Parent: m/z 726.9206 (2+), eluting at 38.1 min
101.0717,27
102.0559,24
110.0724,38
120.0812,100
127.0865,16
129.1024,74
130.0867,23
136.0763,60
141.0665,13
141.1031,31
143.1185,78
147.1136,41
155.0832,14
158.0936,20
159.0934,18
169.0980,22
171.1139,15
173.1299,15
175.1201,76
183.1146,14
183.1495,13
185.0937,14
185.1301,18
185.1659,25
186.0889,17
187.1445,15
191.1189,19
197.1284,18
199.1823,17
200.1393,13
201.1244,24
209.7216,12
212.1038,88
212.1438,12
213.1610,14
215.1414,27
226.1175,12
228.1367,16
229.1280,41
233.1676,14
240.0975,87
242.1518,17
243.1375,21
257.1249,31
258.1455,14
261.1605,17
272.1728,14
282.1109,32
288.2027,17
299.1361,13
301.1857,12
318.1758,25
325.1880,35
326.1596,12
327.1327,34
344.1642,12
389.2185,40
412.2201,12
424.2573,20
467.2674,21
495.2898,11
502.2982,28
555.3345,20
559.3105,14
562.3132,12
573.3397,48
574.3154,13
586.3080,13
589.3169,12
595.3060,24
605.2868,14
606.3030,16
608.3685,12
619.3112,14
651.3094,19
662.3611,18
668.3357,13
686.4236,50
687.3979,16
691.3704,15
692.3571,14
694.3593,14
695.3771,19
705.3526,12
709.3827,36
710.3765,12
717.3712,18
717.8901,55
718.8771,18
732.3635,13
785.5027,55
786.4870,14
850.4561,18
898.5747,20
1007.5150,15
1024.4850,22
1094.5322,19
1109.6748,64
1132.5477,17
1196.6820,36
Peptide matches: {"(+57.02)-QASPNIVIALAGNK": "very likely, 90%"}
Mods: carbamidomethylation on the N-terminus
Formula: C63H109N19O20
Calculated monoisotopic mass: 1451.8096 Da
Precursor error: +11.7 ppm
Share of listed intensity explained: 37%
Backbone bonds with an ion: 12 of 13
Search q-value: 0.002
Residues whose order the peaks leave open: P4-N5
Peak annotations:
y1 147.1136
y2 261.1605
y3 318.1758
y4 389.2185
y5 502.2982
y6 573.3397
y7 686.4236
y8 785.5027
y9 898.5747
y11 1109.6748
y11++ 555.3345
y12 1196.6820
b1 186.0889
b2 257.1249
b3 344.1642
b6 668.3357
y1-H2O 129.1024
y1-NH3 130.0867
b2-NH3 240.0975
b3-NH3 327.1327
b6-NH3 651.3094
a1 158.0936
a2 229.1280
int. LAG 242.1518
int. SPN 299.1361
int. PNI 325.1880
int. SPNI 412.2201
int. PNIV 424.2573
imm(Q) 101.0717

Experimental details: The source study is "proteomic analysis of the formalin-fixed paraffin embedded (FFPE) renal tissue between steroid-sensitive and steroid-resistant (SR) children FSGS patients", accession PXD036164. Material from Homo sapiens was analysed. Recorded for this sample: material: kidney biopsy, formalin-fixed paraffin-embedded; clinical group: focal segmental glomerulosclerosis (children). The proteins underwent trypsin digestion. Recorded with HCD fragmentation (instrument: Q Exactive HF).